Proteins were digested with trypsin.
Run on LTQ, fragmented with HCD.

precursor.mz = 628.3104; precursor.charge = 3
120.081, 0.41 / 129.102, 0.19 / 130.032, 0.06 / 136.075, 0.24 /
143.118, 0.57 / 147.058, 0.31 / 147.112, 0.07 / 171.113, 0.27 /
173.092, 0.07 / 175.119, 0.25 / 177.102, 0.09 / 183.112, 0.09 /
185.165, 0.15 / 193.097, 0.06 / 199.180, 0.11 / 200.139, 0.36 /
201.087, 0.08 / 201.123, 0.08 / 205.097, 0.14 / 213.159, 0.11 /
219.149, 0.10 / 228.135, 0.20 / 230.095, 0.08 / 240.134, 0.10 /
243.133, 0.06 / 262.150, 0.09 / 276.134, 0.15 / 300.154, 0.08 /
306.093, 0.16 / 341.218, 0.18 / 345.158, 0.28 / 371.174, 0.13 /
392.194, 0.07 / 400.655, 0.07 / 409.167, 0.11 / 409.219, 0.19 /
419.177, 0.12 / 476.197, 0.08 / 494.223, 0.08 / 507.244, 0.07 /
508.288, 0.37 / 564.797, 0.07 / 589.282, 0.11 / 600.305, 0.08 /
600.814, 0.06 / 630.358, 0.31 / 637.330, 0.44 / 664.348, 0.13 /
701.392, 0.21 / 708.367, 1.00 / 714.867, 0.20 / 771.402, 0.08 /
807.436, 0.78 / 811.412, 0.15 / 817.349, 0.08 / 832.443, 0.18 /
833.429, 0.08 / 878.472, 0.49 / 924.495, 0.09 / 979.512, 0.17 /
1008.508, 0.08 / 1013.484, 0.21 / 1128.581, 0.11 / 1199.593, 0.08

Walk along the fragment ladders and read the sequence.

From precursor m/z 628.3104 and charge 3+, the neutral mass comes to 1881.909 Da.

y series | from C-terminus | start H2O + H+ (19.018):
y1 175.119: +156.101 = R
y2 262.150: +87.031 = S
y3 409.219: +147.069 = F
y4 508.288: +99.069 = V
y5 637.330: +129.042 = E
y6 708.367: +71.037 = A
y7 807.436: +99.069 = V
y8 878.472: +71.036 = A
y9 979.512: +101.040 = T
Last y -> MH+ (whole peptide): 903.40 = a gap of unknown composition

b-ion ladder, read starting at the N-terminus, from a single proton (1.007):
b2 171.113: +170.106 = a gap (could be A + V, or G + L/I, in either order)
b(n) 345.158: +174.045 = tentatively S + S
b(n) 476.197: +131.039 = M
b(n) 589.282: +113.085 = L/I

Given the precursor mass, the b ion at 589.282 and the y ion at 979.512 break bonds that are 315.13 apart: a gap (could be E + W, in either order)

The steps fix [170.106][174.045]ML[315.13]TAVAEVFSR, where a mass stands for residues that they leave open. Each L may be isoleucine.

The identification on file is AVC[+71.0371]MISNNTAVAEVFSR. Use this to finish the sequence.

AV weighs 170.106, for the gap of 170.106.
C[+71.0371] weighs 174.046, for the gap of 174.045.
SNN weighs 315.118, for the gap of 315.13.
Peptide mass: 1881.908 Da (calculated).

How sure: strong
Identified fragments:
175.119  y1
262.150  y2
409.219  y3
508.288  y4
637.330  y5
708.367  y6
807.436  y7
878.472  y8
979.512  y9
171.113  b2
345.158  b3
476.197  b4
589.282  b5
392.194  y3-NH3
143.118  a2
173.092  int(TA)
183.112  int(IS-H2O)
201.087  int(AE)
201.123  int(IS)
300.154  int(VAE)
306.093  int(C[+71.0371]M)
419.177  int(C[+71.0371]MI)
120.081  Imm-F